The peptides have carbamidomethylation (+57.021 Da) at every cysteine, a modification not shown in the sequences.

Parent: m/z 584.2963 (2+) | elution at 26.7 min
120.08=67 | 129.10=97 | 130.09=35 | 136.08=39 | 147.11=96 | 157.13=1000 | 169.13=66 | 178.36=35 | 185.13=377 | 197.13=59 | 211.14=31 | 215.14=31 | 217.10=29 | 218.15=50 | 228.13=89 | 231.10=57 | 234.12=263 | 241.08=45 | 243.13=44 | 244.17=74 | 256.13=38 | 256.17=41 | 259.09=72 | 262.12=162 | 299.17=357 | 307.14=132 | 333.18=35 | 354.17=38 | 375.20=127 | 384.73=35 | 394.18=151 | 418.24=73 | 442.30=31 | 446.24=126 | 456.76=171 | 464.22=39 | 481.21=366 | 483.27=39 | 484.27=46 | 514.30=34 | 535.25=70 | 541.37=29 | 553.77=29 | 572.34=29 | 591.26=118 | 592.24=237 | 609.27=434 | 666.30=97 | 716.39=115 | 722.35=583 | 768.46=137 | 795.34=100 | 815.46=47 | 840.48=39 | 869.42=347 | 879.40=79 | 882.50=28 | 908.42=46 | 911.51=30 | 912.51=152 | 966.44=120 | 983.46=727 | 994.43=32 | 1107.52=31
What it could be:
* AINFIQSSCK (prob. 0.98)
Elemental formula: C50H82N14O16S
Monoisotopic mass: 1166.5754 Da
Precursor error: +2.3 ppm
Precursor neutral mass: 1166.578 Da
Order taken from the database: A1-I2
Labelled peaks:
mz,ion
147.11,y1
307.14,y2
394.18,y3
481.21,y4
609.27,y5
722.35,y6
869.42,y7
983.46,y8
185.13,b2
299.17,b3
446.24,b4
129.10,y1-18
130.09,y1-17
591.26,y5-18
592.24,y5-17
966.44,y8-17
157.13,a2
418.24,a4
228.13,int(IN)
234.12,int(NF-28)
262.12,int(NF)
375.20,int(INF)
120.08,imm(F)
Looks chimeric with: EEIEMAMDAK (2+, m/z 583.76): y2 218.15, b2 259.09, y3 333.18, y4 464.22, y5 535.25, y6 666.30, y7 795.34, y8 908.42

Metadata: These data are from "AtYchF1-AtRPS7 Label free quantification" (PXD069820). The biological material was derived from Arabidopsis thaliana. Recorded for this sample: material: whole seedlings; time: 11 days old. The protein sample was treated with trypsin for digestion. The instrument in this experiment was Orbitrap Fusion Lumos; ions were fragmented by HCD.